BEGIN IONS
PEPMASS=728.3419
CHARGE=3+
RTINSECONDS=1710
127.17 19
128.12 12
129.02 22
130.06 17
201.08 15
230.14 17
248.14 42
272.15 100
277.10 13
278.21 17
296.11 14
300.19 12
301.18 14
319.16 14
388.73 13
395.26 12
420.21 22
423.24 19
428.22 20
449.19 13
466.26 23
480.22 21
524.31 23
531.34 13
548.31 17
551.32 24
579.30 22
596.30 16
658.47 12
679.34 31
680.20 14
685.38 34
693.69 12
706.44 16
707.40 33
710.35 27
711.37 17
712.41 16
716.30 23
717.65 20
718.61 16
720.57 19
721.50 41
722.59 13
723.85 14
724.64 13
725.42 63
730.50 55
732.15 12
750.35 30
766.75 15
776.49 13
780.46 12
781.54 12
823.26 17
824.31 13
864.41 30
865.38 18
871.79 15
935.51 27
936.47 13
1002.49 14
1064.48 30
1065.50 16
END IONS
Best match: EPAPCVQPPTVEANAMQTGDK (near certain, 99%)
Modifications: none; Elemental formula: C91H147N25O33S2; Monoisotopic mass: 2182.0035 Da; Error: +0.2 ppm; Matched intensity: 36%; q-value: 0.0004; Order taken from the database: E1-P4, C5-Q7, P8-V11, G19-K21
Assignments:
301.18,y3-H2O
319.16,y3
395.26,b4
420.21,y4
480.22,b5-H2O
548.31,y5
551.32,b11-H2O 2+
579.30,b6-H2O
679.34,y6
680.20,y6 isotope
707.40,b7-H2O
717.65,b14 2+
725.42,b7
750.35,y7
864.41,y8
865.38,y8 isotope
935.51,y9
936.47,y9 isotope
1002.49,b10-H2O
1064.48,y10
1065.50,y10 isotope

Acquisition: The sample under study is from Mus musculus. enzyme=trypsin. Recorded with HCD fragmentation (instrument: Orbitrap Fusion Lumos). Fragment tolerance: 0.5 m/z.